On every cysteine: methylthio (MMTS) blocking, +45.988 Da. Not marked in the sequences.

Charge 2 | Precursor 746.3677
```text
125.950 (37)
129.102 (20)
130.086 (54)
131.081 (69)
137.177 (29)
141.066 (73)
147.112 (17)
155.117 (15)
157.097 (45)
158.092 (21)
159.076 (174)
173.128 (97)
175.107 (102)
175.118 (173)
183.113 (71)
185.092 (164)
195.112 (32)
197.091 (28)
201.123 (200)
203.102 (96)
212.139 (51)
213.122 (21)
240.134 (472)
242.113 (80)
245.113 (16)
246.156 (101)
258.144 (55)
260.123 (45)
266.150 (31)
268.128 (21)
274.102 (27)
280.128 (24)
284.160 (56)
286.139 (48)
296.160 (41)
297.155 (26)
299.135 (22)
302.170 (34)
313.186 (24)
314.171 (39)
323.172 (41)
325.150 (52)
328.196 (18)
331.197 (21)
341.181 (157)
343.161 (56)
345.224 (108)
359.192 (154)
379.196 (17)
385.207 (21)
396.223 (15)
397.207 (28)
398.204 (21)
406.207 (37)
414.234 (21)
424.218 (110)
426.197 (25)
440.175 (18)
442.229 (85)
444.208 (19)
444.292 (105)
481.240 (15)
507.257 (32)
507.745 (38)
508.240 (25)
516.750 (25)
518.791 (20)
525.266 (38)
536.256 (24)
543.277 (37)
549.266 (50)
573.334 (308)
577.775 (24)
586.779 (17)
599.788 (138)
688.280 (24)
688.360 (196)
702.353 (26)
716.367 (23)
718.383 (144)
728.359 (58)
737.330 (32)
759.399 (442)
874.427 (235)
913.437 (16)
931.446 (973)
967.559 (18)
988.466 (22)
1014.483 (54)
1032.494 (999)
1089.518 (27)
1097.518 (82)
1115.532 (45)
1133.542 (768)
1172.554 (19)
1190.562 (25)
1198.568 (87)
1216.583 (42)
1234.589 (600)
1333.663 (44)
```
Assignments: 175.118 = y1, 246.156 = y2, 345.224 = y3, 444.292 = y4, 573.334 = y5, 688.360 = y6, 759.399 = y7, 874.427 = y8, 931.446 = y9, 1032.494 = y10, 516.750 = y10^2, 1133.542 = y11, 1234.589 = y12, 1333.663 = y13, 159.076 = b2, 258.144 = b3, 359.192 = b4, 158.092 = y1-NH3, 328.196 = y3-NH3, 913.437 = y9-H2O, 1014.483 = y10-H2O, 507.745 = y10-H2O^2, 508.240 = y10-NH3^2, 1115.532 = y11-H2O, 1216.583 = y12-H2O, 141.066 = b2-H2O, 240.134 = b3-H2O, 341.181 = b4-H2O, 442.229 = b5-H2O, 543.277 = b6-H2O, 131.081 = a2, 331.197 = a4, 173.128 = TV-CO internal, 175.107 = TT-CO internal, 183.113 = TV-H2O internal, 185.092 = TT-H2O internal, 201.123 = TV internal, 203.102 = TT internal, 242.113 = TTG-H2O internal, 260.123 = TTG internal, 274.102 = TGD internal, 284.160 = TVT-H2O internal, 302.170 = TVT internal
First choice: GTVTTTGDADEVVAR (0.99)
PTMs: none; Elemental formula: C60H102N18O26; Intensity explained: 79%; Neutral mass: 1490.721 Da; Residues the ladder does not order: G1-T2

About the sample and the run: Origin (species): Marchantia polymorpha. enzyme=trypsin. Peptides were fragmented with HCD and the spectra were recorded on Orbitrap Exploris 480.